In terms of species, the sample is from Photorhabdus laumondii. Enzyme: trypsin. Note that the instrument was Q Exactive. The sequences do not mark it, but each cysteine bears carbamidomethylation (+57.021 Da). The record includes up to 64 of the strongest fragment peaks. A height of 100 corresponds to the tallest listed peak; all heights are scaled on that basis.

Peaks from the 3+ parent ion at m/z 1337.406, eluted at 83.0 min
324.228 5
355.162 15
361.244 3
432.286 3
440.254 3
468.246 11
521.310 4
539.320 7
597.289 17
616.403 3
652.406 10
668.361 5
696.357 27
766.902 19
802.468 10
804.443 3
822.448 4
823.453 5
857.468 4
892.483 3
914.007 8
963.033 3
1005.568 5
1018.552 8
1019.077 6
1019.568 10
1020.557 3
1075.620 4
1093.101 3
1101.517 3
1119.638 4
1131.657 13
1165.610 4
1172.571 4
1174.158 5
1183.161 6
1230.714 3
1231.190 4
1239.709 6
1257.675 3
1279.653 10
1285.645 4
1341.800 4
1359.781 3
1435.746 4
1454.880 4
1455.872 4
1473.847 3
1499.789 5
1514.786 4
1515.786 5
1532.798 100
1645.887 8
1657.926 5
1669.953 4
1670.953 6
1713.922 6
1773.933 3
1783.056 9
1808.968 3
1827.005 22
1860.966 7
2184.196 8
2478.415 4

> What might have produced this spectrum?
PQEIEVPVIGGHSGVTILPLLSQIPGVNFTDGELAALTK
Estimated probability: 99%

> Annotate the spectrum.
y15 = 1532.798; b6 = 696.357; b18 = 1827.005; y15^2 = 766.902; b5 = 597.289; b3 = 355.162; b4 = 468.246; internal PLLSQI = 652.406; b20^2 13C = 1019.568; y12 = 1279.653; y8 = 802.468; y16 = 1645.887; b18^2 = 914.007; y10 = 1018.552; y21 = 2184.196; y18 = 1860.966; internal PLLSQ = 539.320; b17 = 1713.922; b24^2 = 1239.709; b20^2 = 1019.077; b23^2 = 1183.161; b9 = 1005.568; internal ILP = 324.228; y15-NH3 = 1515.786; y33^2 = 1657.926; b15 = 1499.789; b23-H2O^2 = 1174.158; y16^2 = 823.453; a6 = 668.361; y14 = 1435.746; b21^2 = 1075.620; y15-H2O = 1514.786; b24 = 2478.415; y11 = 1165.610; b24-NH3^2 = 1231.190; b17^2 = 857.468; b24-H2O^2 = 1230.714; y4 = 432.286; b8 = 892.483; y17 = 1773.933; y6 = 616.403; y3 = 361.244; a4 = 440.254

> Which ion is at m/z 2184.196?
At m/z 2184.196: y21, corresponding to the last 21 residues (PLLSQIPGVNFTDGELAALTK), charge 1+.

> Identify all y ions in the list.
y3, y4, y6, y8, y10, y11, y12, y14, y15, y16, y17, y18, y21 and y33.

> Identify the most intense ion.
The peak at m/z 1532.798 belongs to y15, i.e. the last 15 residues (PGVNFTDGELAALTK), charge 1+.